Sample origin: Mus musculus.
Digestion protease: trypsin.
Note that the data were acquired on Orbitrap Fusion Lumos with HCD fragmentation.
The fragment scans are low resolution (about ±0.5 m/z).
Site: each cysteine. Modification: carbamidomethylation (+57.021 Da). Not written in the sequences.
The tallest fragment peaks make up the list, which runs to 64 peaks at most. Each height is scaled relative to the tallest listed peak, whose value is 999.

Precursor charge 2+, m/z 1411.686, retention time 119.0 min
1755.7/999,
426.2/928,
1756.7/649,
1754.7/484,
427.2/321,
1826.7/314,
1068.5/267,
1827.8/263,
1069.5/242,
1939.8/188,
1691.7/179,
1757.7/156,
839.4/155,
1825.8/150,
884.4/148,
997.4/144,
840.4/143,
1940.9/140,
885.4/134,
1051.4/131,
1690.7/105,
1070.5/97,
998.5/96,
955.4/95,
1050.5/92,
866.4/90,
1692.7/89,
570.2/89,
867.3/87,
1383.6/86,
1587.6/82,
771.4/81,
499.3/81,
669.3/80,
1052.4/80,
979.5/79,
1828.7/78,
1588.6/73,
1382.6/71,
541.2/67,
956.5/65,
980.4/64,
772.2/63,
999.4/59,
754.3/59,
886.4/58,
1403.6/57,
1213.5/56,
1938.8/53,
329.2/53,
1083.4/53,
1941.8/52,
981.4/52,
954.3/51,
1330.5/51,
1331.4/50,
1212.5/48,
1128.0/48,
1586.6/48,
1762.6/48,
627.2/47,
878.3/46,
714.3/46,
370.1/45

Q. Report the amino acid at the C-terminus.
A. Arginine (R).

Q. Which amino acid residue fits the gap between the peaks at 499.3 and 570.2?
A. The gap amounts to 70.9; the matching residue is alanine (A) at residue mass 71.0.

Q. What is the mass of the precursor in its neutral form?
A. 2821.357 Da, found by subtracting 1.00728 from the m/z and multiplying the difference by 2.

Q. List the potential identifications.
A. LQQEAGSGILAPAGM(ox)GLEEDGLQDPGPR (prob. 99%)

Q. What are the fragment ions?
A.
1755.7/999 ?,
426.2/928 y_4,
1756.7/649 ?,
1754.7/484 y_17,
427.2/321 y_4+i,
1826.7/314 ?,
1068.5/267 b_11,
1827.8/263 ?,
1069.5/242 ?,
1939.8/188 ?,
1691.7/179 ?,
1757.7/156 ?,
839.4/155 y_8,
1825.8/150 y_18,
884.4/148 b_9,
997.4/144 b_10,
840.4/143 ?,
1940.9/140 ?,
885.4/134 ?,
1051.4/131 b_11-NH3,
1690.7/105 ?,
1070.5/97 ?,
998.5/96 b_10+i,
955.4/95 ?,
1050.5/92 b_11-H2O,
866.4/90 b_9-H2O,
1692.7/89 ?,
570.2/89 b_5,
867.3/87 ?,
1383.6/86 ?,
1587.6/82 ?,
771.4/81 b_8,
499.3/81 b_4,
669.3/80 y_6,
1052.4/80 b_11-NH3+i,
979.5/79 b_10-H2O,
1828.7/78 ?,
1588.6/73 ?,
1382.6/71 y_13,
541.2/67 y_5,
956.5/65 ?,
980.4/64 ?,
772.2/63 ?,
999.4/59 ?,
754.3/59 b_8-NH3,
886.4/58 ?,
1403.6/57 ?,
1213.5/56 ?,
1938.8/53 y_19,
329.2/53 y_3,
1083.4/53 y_10,
1941.8/52 ?,
981.4/52 ?,
954.3/51 y_9,
1330.5/51 ?,
1331.4/50 ?,
1212.5/48 y_11,
1128.0/48 ?,
1586.6/48 y_15,
1762.6/48 ?,
627.2/47 b_6,
878.3/46 y_17(2+),
714.3/46 b_7,
370.1/45 b_3